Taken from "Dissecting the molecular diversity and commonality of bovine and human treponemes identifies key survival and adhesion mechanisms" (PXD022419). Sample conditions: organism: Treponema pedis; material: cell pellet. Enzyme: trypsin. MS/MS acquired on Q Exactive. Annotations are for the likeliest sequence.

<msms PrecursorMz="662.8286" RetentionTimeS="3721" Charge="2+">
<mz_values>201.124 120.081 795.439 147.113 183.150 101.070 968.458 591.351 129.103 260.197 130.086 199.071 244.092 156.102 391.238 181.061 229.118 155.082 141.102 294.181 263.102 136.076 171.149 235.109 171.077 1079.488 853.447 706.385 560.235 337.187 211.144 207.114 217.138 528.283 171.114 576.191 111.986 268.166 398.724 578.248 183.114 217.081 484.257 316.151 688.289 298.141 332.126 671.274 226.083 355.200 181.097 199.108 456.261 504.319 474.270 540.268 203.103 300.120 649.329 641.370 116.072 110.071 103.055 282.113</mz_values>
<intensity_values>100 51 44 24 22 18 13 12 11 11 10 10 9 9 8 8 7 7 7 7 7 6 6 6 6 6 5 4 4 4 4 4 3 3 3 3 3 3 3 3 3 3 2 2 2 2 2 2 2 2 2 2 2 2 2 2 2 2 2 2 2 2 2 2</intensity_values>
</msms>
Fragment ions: y1 (147.113), y2 (260.197), y3 (391.238), y4 (504.319), y5 (591.351), y6 (706.385), y7 (853.447), b2 (229.118), y1-H2O (129.103), y1-NH3 (130.086), a2 (201.124), internal DF-CO (235.109), internal QD (244.092), internal DF (263.102), internal DSL-H2O (298.141), internal DSL (316.151), Imm-Q (101.070), Imm-F (120.081)
Suggested sequence: DIQDFDSLMIK (0.99)
PTMs: none; Chemical formula: C58H93N13O20S; Theoretical neutral mass: 1323.6381 Da; Cleavages seen: 8 of 10; Source protein: DNA-directed RNA polymerase subunit beta' (rpoC, S5ZS96); Protein positions: 3-13; Precursor neutral mass: 1323.643 Da; Order taken from the database: D1-I2, Q3-D4